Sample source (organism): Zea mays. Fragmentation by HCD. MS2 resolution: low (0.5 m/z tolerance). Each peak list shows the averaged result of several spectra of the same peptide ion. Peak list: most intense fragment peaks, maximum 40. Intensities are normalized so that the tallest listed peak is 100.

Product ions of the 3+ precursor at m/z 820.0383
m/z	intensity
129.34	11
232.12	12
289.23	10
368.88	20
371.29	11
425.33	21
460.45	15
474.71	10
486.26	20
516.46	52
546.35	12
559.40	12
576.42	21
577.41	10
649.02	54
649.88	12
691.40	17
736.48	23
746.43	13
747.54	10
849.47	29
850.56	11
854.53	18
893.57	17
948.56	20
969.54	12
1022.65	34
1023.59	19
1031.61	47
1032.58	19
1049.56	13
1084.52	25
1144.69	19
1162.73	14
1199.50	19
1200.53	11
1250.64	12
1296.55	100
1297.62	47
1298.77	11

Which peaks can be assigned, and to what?
232.12 is y_2+ +GR; 576.42 is y_5+ +QSE; 691.40 is y_6+ +D; 854.53 is y_7+ +Y; 969.54 is y_8+ +D; 1084.52 is y_9+ +D; 1199.50 is y_10+ +D; 1296.55 is y_11+ +P; 649.02 is y_11++; 368.88 is b_7++; 849.47 is b_8+ +I; 425.33 is b_8++; 948.56 is b_9+ +V; 474.71 is b_9++; 1162.73 is b_11+ +TI; 559.40 is y_5-NH3+; 546.35 is b_5-H2O+; 1031.61 is b_10-H2O+; 516.46 is b_10-H2O++; 1144.69 is b_11-H2O+; 736.48 is b_7+ or b_14-H2O++; 1049.56 is b_10+ or b_19++; 577.41 is y_5+ iso1; 850.56 is b_8+ iso1; 1032.58 is b_10-H2O+ iso1; 1200.53 is y_10+ iso1; 1297.62 is y_11+ iso1

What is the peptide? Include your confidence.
{"PLESHGDIVTIPDDDYDQSEGR": "near certain, 99%"}